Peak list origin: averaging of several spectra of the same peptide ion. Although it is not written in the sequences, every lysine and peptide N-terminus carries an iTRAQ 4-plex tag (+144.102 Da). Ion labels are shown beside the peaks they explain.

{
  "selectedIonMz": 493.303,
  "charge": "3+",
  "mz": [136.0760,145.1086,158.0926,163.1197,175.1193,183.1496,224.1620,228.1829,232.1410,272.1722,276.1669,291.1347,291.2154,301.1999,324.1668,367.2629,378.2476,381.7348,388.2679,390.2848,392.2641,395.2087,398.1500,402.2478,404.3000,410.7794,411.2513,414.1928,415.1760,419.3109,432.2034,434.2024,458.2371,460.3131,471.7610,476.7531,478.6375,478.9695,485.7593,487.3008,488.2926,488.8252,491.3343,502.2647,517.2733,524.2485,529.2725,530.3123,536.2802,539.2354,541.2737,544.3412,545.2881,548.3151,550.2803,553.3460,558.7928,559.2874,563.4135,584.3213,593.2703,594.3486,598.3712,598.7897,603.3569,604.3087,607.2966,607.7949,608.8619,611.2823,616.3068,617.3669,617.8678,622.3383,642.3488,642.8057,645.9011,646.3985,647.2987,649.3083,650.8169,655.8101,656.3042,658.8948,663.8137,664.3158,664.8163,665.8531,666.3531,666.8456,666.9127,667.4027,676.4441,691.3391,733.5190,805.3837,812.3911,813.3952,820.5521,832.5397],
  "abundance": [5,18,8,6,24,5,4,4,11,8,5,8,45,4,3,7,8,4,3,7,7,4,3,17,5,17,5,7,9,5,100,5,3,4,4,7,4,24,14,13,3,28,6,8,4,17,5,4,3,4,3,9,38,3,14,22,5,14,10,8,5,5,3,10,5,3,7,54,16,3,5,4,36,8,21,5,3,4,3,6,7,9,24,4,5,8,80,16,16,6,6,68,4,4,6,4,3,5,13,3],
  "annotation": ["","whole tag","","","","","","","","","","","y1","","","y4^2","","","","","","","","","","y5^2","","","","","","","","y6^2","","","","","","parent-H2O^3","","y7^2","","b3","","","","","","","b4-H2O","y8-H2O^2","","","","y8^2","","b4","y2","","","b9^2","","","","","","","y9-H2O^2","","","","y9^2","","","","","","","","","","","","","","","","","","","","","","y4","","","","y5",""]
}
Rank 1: VEEGVSGLKK, 99%
Modified residues: only the fixed ones
Monoisotopic mass: 1476.8877 Da
Intensity explained: 24%
Order taken from the database: G7-L8

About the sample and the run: Sampled organism(s): Plasmodium falciparum. Fragmentation was done with HCD.